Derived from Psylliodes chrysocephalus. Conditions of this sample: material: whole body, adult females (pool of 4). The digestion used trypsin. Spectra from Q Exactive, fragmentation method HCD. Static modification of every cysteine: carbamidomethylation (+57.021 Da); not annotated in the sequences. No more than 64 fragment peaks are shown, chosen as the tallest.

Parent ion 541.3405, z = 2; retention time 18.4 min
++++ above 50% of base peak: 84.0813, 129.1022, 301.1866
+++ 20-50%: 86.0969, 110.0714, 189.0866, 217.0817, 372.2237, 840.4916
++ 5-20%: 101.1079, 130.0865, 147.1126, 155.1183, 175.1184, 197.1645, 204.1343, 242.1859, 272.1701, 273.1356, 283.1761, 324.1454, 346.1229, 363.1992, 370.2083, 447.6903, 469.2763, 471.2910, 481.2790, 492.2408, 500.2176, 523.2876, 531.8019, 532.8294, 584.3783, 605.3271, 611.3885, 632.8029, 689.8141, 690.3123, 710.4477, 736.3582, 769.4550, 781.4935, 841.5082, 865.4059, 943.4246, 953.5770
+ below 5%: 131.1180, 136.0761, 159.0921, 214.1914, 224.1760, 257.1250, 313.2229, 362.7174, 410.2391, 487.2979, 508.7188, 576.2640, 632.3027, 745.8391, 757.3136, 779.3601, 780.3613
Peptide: KIANAIVAPGK, probability 99%
Modified residues: none | Formula: C49H88N14O13 | Matched intensity: 61% | Bond coverage: 9 of 10 | Protein: Fructose-bisphosphate aldolase (PSYICH_LOCUS3347, A0A9P0G9X2) | Organism: Psylliodes chrysocephalus | Measured neutral mass: 1080.666 Da | Stretches of unproven order: N4-A5
Matched peaks: y1 at 147.1126, y2 at 204.1343, y3 at 301.1866, y4 at 372.2237, y5 at 471.2910, y6 at 584.3783, y8 at 769.4550, y9 at 840.4916, y10 at 953.5770, b2 at 242.1859, b3 at 313.2229, b6 at 611.3885, b8 at 781.4935, y1-H2O at 129.1022, y1-NH3 at 130.0865, y3-H2O at 283.1761, b2-H2O at 224.1760, b4-NH3 at 410.2391, b5-NH3 at 481.2790, a1 at 101.1079, a2 at 214.1914, p-NH3^2 at 532.8294, internal ANA at 257.1250, internal IANA at 370.2083, imm K-NH3 at 84.0813, imm L/I at 86.0969